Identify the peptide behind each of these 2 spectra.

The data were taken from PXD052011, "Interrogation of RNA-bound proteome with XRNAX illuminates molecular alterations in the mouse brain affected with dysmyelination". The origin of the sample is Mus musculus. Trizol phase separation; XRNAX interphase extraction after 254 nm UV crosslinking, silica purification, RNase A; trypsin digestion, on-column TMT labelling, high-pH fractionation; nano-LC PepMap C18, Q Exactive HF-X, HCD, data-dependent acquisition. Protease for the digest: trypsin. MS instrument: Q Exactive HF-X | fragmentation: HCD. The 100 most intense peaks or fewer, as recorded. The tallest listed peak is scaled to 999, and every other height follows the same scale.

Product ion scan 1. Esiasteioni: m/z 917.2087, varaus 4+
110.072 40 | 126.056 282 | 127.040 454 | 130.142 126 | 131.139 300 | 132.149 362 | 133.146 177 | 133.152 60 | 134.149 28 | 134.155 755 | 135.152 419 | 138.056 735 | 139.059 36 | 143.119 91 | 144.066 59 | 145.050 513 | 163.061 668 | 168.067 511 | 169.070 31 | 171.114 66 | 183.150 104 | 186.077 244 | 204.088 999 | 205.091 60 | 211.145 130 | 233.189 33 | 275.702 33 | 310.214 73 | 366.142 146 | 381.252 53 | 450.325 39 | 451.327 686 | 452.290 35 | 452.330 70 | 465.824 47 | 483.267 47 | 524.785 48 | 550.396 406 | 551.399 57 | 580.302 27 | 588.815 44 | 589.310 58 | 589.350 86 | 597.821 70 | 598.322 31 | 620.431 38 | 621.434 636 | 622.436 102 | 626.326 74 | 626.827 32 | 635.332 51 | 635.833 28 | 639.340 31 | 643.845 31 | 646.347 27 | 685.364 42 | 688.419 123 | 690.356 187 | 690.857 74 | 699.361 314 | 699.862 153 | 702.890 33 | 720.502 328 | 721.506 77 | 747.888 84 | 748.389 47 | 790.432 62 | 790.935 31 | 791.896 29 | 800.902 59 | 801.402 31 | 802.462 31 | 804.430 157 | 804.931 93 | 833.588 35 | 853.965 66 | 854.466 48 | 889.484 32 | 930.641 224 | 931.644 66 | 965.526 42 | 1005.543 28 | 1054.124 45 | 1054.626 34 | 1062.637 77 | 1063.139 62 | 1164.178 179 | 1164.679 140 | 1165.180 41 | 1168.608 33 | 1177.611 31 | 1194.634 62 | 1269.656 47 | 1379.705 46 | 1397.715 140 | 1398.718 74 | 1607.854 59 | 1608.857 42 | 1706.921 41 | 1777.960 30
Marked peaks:
m/z 451.33: y1 +K(+304.21)
m/z 550.40: y2 +V
m/z 275.70: y2++
m/z 621.43: y3 +A
m/z 720.50: y4 +V
m/z 833.59: y5 +L
m/z 930.64: y6 +P
m/z 465.82: y6++
m/z 452.29: b1 +(+304.21)-F
m/z 589.35: b2 +H
m/z 688.42: b3 +V
m/z 802.46: b4 +N
m/z 965.53: b5 +Y
m/z 483.27: b5++
m/z 1194.63: b7 +TQ
m/z 597.82: b7++
m/z 646.35: b8++ +P
m/z 702.89: b9++ +L
m/z 524.79: b6-H2O++
m/z 1177.61: b7-NH3
m/z 588.82: b7-H2O++
m/z 589.31: b7-NH3++
m/z 138.06: ox HexNAc fragment
m/z 144.07: ox HexNAc fragment
m/z 168.07: ox HexNAc-2H2O
m/z 186.08: ox HexNAc-H2O
m/z 204.09: ox HexNAc
m/z 366.14: ox HexHexNAc
m/z 1062.64: Y0++
m/z 1164.18: Y1++
m/z 143.12: VA-CO internal
m/z 171.11: VA internal
m/z 183.15: PL-CO internal
m/z 211.15: PL internal
m/z 310.21: PLV internal
m/z 381.25: PLVA internal
m/z 110.07: imm H
m/z 130.14: reporter
m/z 131.14: reporter
m/z 132.15: reporter
m/z 133.15: reporter
m/z 133.15: reporter
m/z 134.15: reporter
m/z 134.16: reporter
m/z 135.15: reporter
m/z 139.06: ox HexNAc fragment 13C
m/z 169.07: ox HexNAc-2H2O 13C
m/z 205.09: ox HexNAc 13C
m/z 452.33: y1 13C
m/z 551.40: y2 13C
m/z 598.32: b7++ 13C
m/z 622.44: y3 13C
m/z 721.51: y4 13C
m/z 931.64: y6 13C
m/z 1063.14: Y0++ 13C
m/z 1164.68: Y1++ 13C
m/z 1165.18: Y1++ 13C2
What it could be:
1. (+304.21)-FHVNYTQPLVAVK(+304.21) carrying about 1541 Da of N-glycan of unsettled composition, taking the precursor as the M+1 isotope peak	90%

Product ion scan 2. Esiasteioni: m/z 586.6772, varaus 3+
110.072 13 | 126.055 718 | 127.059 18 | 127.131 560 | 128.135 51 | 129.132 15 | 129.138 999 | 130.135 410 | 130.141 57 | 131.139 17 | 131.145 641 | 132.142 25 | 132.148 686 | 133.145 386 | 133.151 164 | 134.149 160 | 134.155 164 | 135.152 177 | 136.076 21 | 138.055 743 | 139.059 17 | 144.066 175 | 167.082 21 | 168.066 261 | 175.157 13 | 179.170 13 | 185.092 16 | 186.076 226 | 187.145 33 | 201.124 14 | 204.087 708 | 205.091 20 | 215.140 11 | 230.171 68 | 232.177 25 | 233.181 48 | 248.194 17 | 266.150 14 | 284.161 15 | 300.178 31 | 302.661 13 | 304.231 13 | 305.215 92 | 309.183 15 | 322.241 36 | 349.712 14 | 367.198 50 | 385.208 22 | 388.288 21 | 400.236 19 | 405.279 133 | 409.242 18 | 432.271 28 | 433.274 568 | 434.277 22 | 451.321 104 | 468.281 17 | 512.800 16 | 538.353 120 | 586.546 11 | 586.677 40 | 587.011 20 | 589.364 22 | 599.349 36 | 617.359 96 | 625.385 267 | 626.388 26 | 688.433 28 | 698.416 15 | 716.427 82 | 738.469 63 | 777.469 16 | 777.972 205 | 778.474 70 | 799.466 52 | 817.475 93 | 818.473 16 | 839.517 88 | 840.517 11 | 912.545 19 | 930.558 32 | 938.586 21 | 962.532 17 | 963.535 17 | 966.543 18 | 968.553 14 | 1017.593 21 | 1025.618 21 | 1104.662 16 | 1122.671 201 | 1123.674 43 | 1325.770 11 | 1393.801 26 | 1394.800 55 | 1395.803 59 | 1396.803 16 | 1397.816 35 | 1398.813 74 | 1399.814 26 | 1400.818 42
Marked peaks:
m/z 451.32: y1 +K(+304.21)
m/z 538.35: y2 +S
m/z 625.39: y3 +S
m/z 738.47: y4 +I
m/z 839.52: y5 +T
m/z 938.59: y6 +V
m/z 1025.62: y7 +S
m/z 1122.67: y8 +P
m/z 433.27: b1 +(+304.21)-Q
m/z 617.36: b3 +PS
m/z 716.43: b4 +V
m/z 817.48: b5 +T
m/z 930.56: b6 +I
m/z 1017.59: b7 +S
m/z 1104.66: y8-H2O
m/z 599.35: b3-H2O
m/z 698.42: b4-H2O
m/z 799.47: b5-H2O
m/z 912.55: b6-H2O
m/z 405.28: a1
m/z 589.36: a3
m/z 688.43: a4
m/z 138.06: ox HexNAc fragment
m/z 144.07: ox HexNAc fragment
m/z 168.07: ox HexNAc-2H2O
m/z 186.08: ox HexNAc-H2O
m/z 204.09: ox HexNAc
m/z 777.97: Y0++
m/z 586.68: precursor+++
m/z 167.08: PS-H2O internal
m/z 185.09: PS internal
m/z 187.15: TI-CO internal
m/z 201.12: VT internal
m/z 215.14: TI internal
m/z 266.15: PSV-H2O internal
m/z 284.16: PSV internal
m/z 385.21: PSVT internal
m/z 305.22: intact tag
m/z 127.13: reporter
m/z 128.14: reporter
m/z 129.13: reporter
m/z 129.14: reporter
m/z 130.14: reporter
m/z 130.14: reporter
m/z 131.14: reporter
m/z 131.15: reporter
m/z 132.14: reporter
m/z 132.15: reporter
m/z 133.15: reporter
m/z 133.15: reporter
m/z 134.15: reporter
m/z 134.16: reporter
m/z 135.15: reporter
m/z 139.06: ox HexNAc fragment 13C
m/z 205.09: ox HexNAc 13C
m/z 434.28: b1 13C
m/z 587.01: precursor+++ 13C
m/z 626.39: y3 13C
m/z 778.47: Y0++ 13C
m/z 818.47: b5 13C
m/z 840.52: y5 13C
m/z 1123.67: y8 13C
What it could be:
1. (+304.21)-QPSVTISSK(+304.21) and O-linked sugar of composition HexNAc1 (+203.079 Da), position not fixed by the fragments	90%